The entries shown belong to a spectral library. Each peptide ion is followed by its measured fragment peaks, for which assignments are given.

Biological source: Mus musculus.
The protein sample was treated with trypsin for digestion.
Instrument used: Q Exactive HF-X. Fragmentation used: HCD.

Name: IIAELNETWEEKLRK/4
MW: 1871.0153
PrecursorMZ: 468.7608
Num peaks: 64
129.102 17 y1-H2O
130.065 7
130.086 5 y1-NH3
132.081 6
133.061 3
136.076 15
147.113 8 y1
159.091 17 W immonium
165.102 32
170.060 6
173.092 6
175.119 9
183.148 4
187.143 5
197.128 7
199.180 15 a2
201.087 8
215.139 5
227.175 8 b2
242.081 4
249.162 7
259.108 10
260.109 12
276.134 26
285.086 4
288.202 15
298.213 4 b3
314.171 4
352.177 9
385.213 3
385.714 9
416.296 3 y3
417.245 8
427.254 6 b4
459.741 6
486.266 4 y7-NH3++
493.210 13
494.779 7 y7++
545.307 12 y8++
546.288 17
547.290 21
563.315 6
565.300 9
606.292 6
609.826 4 y9++
659.372 49
660.373 100
666.845 5 y10++
673.430 6 y5
678.384 8
692.381 8
694.378 4
703.349 13
714.876 5 y11-NH3++
722.405 3
723.393 4 y11++
770.404 9
771.406 30
779.395 4 y12-NH3++
787.428 5
788.435 14
789.421 6
802.482 8 y6
823.424 7 y13++
Match probability: 99%